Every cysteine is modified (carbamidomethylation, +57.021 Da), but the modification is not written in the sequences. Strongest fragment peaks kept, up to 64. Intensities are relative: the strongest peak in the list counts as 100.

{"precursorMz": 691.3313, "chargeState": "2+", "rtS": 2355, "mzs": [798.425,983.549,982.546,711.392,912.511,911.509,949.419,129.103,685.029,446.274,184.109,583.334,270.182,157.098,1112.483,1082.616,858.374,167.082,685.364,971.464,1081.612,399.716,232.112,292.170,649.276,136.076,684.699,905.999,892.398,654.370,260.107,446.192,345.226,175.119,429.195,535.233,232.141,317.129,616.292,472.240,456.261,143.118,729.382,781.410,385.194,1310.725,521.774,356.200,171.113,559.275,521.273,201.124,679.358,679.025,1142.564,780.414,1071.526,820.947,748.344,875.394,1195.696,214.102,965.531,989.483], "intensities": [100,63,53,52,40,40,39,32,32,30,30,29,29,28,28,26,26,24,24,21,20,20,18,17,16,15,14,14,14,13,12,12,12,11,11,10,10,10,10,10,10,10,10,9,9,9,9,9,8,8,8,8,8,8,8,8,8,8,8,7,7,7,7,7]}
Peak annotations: 535.233: y5, 649.276: y6, 748.344: y7, 892.398: y9, 949.419: y10, 1112.483: y11, 157.098: b1, 270.182: b2, 129.103: a1, 136.076: immonium Y
First choice: [Carbamyl]-IIYGGSVNGGNCK
Match confidence: good, 85%
Could also be: none
Modified residues: carbamylation on the N-terminus
Theoretical neutral mass: 1380.6456 Da
Precursor error: +1.8 ppm
Cleavages seen: 7 of 12

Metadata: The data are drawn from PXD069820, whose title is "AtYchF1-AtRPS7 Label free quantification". The sample was obtained from Arabidopsis thaliana. The sample: material: whole seedlings; time: 11 days old. Proteolysis was carried out with trypsin. Acquisition: HCD on Orbitrap Fusion Lumos.